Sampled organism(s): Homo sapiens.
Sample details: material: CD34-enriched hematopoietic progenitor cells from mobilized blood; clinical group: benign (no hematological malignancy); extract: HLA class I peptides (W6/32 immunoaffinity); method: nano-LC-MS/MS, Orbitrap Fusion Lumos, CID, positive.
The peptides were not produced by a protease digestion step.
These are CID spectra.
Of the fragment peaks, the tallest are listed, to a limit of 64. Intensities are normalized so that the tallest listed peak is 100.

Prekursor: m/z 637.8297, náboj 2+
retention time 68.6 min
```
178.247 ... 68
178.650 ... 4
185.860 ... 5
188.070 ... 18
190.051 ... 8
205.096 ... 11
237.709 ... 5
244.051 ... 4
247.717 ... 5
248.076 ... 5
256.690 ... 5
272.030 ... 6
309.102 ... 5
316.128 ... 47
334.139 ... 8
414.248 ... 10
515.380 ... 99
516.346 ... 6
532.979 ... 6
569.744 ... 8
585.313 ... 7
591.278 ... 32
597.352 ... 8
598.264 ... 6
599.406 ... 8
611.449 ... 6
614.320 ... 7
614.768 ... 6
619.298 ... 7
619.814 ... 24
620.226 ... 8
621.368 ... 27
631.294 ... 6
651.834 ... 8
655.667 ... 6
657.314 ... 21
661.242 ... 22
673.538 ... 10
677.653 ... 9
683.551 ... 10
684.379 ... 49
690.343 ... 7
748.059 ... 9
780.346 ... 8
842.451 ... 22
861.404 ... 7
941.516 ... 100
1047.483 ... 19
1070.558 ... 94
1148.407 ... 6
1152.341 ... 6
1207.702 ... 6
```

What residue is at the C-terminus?
W, tryptophan.

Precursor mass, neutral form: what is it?
The value is 1273.645 Da, the product of (m/z − 1.00728) and 2.

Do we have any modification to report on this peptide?
No, none to report.

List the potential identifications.
KVWGNVGTVEW, probability 0.99

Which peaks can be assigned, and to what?
205.096 (y(1)), 316.128 (y(2)-H2O), 334.139 (y(2)), 414.248 (b(3)), 585.313 (b(5)), 591.278 (y(5)), 684.379 (b(6)), 690.343 (y(6)), 842.451 (b(8)), 861.404 (y(8)), 941.516 (b(9)), 1047.483 (y(9)), 1070.558 (b(10))

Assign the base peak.
At m/z 941.516: b(9), corresponding to the first 9 residues (KVWGNVGTV), charge 1+.

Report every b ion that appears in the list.
b3, b5, b6, b8, b9 and b10.

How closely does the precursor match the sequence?
We calculate m/z 637.8300, so the error is -0.5 ppm.